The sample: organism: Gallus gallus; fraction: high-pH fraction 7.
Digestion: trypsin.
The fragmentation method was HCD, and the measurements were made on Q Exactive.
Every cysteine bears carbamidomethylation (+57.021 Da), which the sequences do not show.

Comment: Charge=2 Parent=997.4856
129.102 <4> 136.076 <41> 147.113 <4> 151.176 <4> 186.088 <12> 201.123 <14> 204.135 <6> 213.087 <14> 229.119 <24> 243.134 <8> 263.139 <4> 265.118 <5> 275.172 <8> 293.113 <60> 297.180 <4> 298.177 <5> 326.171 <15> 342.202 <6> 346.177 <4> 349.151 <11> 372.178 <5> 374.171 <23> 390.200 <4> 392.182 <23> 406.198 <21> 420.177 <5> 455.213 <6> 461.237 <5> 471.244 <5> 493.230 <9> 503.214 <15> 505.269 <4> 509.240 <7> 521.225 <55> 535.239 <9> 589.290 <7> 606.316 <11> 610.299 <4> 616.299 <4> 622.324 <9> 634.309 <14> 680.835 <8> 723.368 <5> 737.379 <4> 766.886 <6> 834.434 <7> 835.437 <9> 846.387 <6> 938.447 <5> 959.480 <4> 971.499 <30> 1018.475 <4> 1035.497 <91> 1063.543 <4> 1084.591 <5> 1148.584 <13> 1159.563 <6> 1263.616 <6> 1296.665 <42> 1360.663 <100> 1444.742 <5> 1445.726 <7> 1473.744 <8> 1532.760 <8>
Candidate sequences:
- EVYELPDIPGCVLM(ox)QSK (confidence 0.99)
Calculated mass: 1992.9537 Da | Error: +1.5 ppm | Share of listed intensity explained: 82% | Observed mass: 1992.957 Da
Labelled peaks: 129.102 y(1)-H2O, 136.076 imm Y, 147.113 y(1), 201.123 a(2), 213.087 internal PD, 229.119 b(2), 243.134 internal EL, 263.139 internal VY, 265.118 internal YE-CO, 293.113 internal YE, 326.171 internal LPD, 374.171 b(3)-H2O, 392.182 b(3), 406.198 internal YEL, 455.213 internal ELPD, 493.230 a(4), 503.214 b(4)-H2O, 505.269 internal VYEL, 509.240 y(4), 521.225 b(4), 606.316 a(5), 616.299 b(5)-H2O, 622.324 y(5), 634.309 b(5), 680.835 y(12)++, 737.379 y(13)++, 846.387 b(7), 938.447 y(8), 959.480 b(8), 971.499 y(9)-CH4SO, 1018.475 y(9)-NH3, 1035.497 y(9), 1084.591 y(10)-CH4SO, 1148.584 y(10), 1263.616 y(11), 1296.665 y(12)-CH4SO, 1360.663 y(12), 1473.744 y(13)